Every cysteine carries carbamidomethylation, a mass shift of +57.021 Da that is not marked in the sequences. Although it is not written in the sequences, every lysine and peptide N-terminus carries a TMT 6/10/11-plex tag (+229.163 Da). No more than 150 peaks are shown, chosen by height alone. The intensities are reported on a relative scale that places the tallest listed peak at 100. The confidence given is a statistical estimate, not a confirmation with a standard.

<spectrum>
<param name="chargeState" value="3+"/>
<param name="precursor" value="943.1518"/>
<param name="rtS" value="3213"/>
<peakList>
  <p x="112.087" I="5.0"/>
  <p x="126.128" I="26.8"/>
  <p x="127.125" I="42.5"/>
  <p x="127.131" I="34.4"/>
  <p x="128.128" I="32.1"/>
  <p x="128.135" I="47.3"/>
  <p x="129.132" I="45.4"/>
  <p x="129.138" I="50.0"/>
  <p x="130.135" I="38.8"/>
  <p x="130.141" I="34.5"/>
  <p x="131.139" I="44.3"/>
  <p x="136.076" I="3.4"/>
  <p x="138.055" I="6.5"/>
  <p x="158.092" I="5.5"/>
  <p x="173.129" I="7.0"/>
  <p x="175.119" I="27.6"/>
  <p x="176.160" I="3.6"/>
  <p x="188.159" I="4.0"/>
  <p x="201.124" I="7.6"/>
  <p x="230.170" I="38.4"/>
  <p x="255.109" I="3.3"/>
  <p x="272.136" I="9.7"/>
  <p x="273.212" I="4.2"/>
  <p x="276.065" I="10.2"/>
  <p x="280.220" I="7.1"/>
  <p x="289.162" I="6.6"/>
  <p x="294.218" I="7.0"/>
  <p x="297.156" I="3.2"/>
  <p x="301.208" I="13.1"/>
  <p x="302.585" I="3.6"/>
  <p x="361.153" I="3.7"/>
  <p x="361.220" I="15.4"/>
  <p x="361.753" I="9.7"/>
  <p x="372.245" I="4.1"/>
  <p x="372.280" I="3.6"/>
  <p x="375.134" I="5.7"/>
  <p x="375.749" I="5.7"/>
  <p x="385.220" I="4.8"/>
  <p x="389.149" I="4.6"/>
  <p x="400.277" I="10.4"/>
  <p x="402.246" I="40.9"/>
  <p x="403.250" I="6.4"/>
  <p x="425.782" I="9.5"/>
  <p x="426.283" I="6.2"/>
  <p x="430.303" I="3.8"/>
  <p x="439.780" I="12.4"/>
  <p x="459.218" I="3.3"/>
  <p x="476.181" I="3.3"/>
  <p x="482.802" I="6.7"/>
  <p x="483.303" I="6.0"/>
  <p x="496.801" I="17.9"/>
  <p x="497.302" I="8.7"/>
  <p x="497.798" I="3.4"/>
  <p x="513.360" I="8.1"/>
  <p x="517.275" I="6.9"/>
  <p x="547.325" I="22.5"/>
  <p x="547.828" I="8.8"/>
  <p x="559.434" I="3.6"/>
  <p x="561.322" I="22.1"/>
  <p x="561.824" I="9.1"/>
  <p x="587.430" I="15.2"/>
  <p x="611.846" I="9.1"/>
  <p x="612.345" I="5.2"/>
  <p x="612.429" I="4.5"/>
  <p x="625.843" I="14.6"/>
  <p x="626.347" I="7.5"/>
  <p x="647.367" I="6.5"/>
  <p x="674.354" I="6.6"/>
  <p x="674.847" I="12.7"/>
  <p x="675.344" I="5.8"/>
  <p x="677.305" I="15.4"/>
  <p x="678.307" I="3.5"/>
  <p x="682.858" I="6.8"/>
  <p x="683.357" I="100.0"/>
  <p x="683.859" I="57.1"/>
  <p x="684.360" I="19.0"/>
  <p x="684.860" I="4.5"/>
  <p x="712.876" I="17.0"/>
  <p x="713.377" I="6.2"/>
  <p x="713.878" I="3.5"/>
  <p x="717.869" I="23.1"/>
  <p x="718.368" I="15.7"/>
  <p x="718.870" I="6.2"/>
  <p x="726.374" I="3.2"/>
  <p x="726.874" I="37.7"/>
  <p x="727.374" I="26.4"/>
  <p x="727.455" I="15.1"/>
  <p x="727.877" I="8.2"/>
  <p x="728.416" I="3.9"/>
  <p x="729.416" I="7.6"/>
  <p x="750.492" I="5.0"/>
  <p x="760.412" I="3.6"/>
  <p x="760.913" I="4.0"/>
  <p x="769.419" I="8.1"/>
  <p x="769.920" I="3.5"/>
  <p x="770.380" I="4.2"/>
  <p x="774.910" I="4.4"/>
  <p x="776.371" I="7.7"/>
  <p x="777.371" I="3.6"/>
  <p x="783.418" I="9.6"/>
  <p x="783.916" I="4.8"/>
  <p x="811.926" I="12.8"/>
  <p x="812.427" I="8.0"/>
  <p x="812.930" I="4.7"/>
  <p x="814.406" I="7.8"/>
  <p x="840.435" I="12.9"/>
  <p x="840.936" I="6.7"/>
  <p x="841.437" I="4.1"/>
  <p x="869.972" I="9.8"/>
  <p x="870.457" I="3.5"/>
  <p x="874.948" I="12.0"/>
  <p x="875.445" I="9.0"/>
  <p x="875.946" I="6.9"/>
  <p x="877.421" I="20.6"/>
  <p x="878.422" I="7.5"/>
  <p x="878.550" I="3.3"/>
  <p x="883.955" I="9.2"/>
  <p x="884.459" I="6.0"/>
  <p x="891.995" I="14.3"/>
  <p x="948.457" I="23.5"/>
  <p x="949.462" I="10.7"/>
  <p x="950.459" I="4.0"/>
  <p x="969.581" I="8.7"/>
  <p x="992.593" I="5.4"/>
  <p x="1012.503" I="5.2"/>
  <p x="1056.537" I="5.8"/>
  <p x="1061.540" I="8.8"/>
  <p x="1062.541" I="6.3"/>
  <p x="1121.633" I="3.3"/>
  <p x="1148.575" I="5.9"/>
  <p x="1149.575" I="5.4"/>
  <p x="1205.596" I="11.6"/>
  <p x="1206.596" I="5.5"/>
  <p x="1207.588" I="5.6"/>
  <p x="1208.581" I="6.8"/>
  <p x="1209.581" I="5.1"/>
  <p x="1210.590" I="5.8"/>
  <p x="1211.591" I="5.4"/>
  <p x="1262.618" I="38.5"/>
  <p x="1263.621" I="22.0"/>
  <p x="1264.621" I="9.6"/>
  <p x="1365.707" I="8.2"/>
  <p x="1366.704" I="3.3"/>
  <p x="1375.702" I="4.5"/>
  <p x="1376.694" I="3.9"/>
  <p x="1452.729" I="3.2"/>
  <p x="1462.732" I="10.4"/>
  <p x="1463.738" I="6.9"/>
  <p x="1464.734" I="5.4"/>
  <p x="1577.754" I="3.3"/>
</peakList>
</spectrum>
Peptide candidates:
1. KYQNEEDSLGGSLATVCDINR (99%)
Modifications: only the fixed ones | Molecular formula: C113[13C]8H197N31[15N]2O42S | Theoretical neutral mass: 2826.4224 Da | Error: +4.0 ppm | Bond coverage: 20 of 20 | Protein match: 2-methoxy-6-polyprenyl-1,4-benzoquinol methylase, mitochondrial (Coq5, Q9CXI0) | Protein positions: 154-174 | Protein's organism: Mus musculus | Precursor neutral mass: 2826.434 Da | Stretches of unproven order: none
Fragment ions: imm R-NH3 (112.087), tag reporter (126.128), tag reporter (127.125), tag reporter (127.131), tag reporter (128.128), tag reporter (128.135), tag reporter (129.132), tag reporter (129.138), tag reporter (130.135), tag reporter (130.141), tag reporter (131.139), imm Y (136.076), y1-NH3 (158.092), SL-CO internal (173.129), y1 (175.119), SL internal (201.124), tag ion (230.170), y2-NH3 (272.136), CD internal (276.065), y2 (289.162), b1++ (294.218), TVC internal (361.153), VCD internal (375.134), b2++ (375.749), y3-NH3 (385.220), CDI internal (389.149), y3 (402.246), y3 isotope (403.250), b3++ (439.780), TVCD internal (476.181), b4++ (496.801), b4++ isotope (497.302), y4 (517.275), a1 (559.434), b5++ (561.322), b5++ isotope (561.824), b1 (587.430), b6++ (625.843), b6++ isotope (626.347), b7-H2O++ (674.354), b7-NH3++ (674.847), b7-NH3++ isotope (675.344), y5 (677.305), y5 isotope (678.307), b7++ (683.357), b7++ isotope (683.859), b7++ 2nd isotope (684.360), b7++ 3rd isotope (684.860), b8-H2O++ (717.869), b8-H2O++ isotope (718.368), b8-H2O++ 2nd isotope (718.870), b8++ (726.874), b8++ isotope (727.374), b8++ 2nd isotope (727.877), b2 (750.492), y6 (776.371), y6 isotope (777.371), b9++ (783.418), b9++ isotope (783.916), b10++ (811.926), b10++ isotope (812.427), b10++ 2nd isotope (812.930), b11++ (840.435), b11++ isotope (840.936), b11++ 2nd isotope (841.437), b12-H2O++ (874.948), b12-H2O++ isotope (875.445), b12-H2O++ 2nd isotope (875.946), y7 (877.421), y7 isotope (878.422), b3 (878.550), b12++ (883.955), b12++ isotope (884.459), y8 (948.457), y8 isotope (949.462), y8 2nd isotope (950.459), b4 (992.593), y9 (1061.540), y9 isotope (1062.541), b5 (1121.633), y10 (1148.575), y10 isotope (1149.575), y11 (1205.596), y11 isotope (1206.596), y12 (1262.618), y12 isotope (1263.621), y12 2nd isotope (1264.621), b7 (1365.707), b7 isotope (1366.704), y13 (1375.702), y13 isotope (1376.694), b8 (1452.729), y14 (1462.732), y14 isotope (1463.738), y14 2nd isotope (1464.734), y15 (1577.754)

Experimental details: Biological source: Mus musculus. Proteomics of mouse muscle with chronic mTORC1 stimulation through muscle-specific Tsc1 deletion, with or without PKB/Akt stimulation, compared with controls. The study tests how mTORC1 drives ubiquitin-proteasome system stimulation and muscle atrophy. Conditions of this sample: material: skeletal muscle. Peptides were produced with trypsin as the protease. The instrument used was Q Exactive HF.